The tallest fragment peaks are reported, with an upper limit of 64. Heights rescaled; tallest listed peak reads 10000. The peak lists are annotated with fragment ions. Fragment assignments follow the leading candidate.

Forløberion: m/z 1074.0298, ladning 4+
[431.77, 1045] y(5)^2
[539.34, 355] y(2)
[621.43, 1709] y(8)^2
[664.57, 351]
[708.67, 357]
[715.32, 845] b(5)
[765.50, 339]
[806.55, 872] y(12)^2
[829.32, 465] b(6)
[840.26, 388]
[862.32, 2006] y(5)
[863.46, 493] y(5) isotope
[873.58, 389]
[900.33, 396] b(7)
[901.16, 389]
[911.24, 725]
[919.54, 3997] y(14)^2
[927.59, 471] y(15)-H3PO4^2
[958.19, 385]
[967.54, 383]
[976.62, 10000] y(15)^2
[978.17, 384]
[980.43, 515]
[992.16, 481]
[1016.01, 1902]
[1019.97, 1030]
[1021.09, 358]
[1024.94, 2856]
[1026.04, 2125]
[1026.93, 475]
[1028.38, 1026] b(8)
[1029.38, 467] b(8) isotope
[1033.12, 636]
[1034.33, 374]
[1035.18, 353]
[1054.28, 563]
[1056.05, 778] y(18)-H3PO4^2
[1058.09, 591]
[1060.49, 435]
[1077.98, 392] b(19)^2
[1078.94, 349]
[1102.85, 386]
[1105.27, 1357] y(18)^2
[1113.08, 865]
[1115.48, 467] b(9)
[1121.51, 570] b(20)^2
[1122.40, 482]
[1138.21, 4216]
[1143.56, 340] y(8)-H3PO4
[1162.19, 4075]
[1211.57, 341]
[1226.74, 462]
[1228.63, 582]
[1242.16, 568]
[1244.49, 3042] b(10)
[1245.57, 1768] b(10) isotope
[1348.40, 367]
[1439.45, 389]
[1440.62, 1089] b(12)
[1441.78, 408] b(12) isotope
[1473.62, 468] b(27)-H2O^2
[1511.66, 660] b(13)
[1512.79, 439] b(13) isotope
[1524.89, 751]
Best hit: [+229.1629]-DLTGVNAQSEPVASGWELASVNPEPVSSPTT[+79.9663]PPEYK[+229.1629] picked at isotope +1
Confidence: 65%
Alternatives: [+229.1629]-DLTGVNAQSEPVASGWELASVNPEPVSSPT[+79.9663]TPPEYK[+229.1629] picked at isotope +1 (prob. 15%); [+229.1629]-DLTGVNAQSEPVASGWELASVNPEPVSS[+79.9663]PTTPPEYK[+229.1629] picked at isotope +1 (prob. 10%)
Same sequence; the site is what is uncertain.
From protein: Cerebellar degeneration-related protein 2 (CDR2, Q01850)
Organism: Homo sapiens

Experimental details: This one is from Homo sapiens. Digestion was done with trypsin. Acquisition: CID on Orbitrap Fusion Lumos. Fragment tolerance: 0.5 m/z.